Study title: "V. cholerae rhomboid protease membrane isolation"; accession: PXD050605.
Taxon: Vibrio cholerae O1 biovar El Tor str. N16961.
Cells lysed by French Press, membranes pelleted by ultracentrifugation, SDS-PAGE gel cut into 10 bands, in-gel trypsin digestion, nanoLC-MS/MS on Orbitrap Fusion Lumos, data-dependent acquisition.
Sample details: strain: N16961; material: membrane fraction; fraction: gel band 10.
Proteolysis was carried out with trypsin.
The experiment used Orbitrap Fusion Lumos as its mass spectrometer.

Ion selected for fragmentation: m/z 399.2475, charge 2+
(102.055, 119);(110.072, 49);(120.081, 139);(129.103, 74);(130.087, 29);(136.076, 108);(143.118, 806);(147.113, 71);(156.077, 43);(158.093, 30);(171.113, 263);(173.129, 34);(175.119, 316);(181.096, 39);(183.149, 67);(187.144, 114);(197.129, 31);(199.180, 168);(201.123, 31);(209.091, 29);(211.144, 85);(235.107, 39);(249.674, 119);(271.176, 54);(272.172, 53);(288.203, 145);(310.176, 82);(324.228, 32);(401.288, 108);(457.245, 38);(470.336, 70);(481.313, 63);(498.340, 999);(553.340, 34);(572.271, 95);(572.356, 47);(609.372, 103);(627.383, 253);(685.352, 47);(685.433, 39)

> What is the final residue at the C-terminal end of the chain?
Residue: arginine (R).

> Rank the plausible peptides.
GLEPLLR
How sure: 85%
Alternative assignments: GLEPLIR (15%)

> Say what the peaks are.
175.119: y1, 288.203: y2, 401.288: y3, 498.340: y4, 249.674: y4(2+), 627.383: y5, 171.113: b2, 158.093: y1-NH3, 271.176: y2-NH3, 481.313: y4-NH3, 609.372: y5-H2O, 143.118: a2, 183.149: int PL-CO, 211.144: int PL, 324.228: int PLL, 102.055: imm. E

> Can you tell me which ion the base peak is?
The signal at m/z 498.340 corresponds to y4, namely the last 4 residues (PLLR), charge 1+.

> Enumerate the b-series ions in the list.
b2.

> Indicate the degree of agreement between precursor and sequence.
The theoretical value, m/z 399.2476, yields a relative error of -0.3 ppm.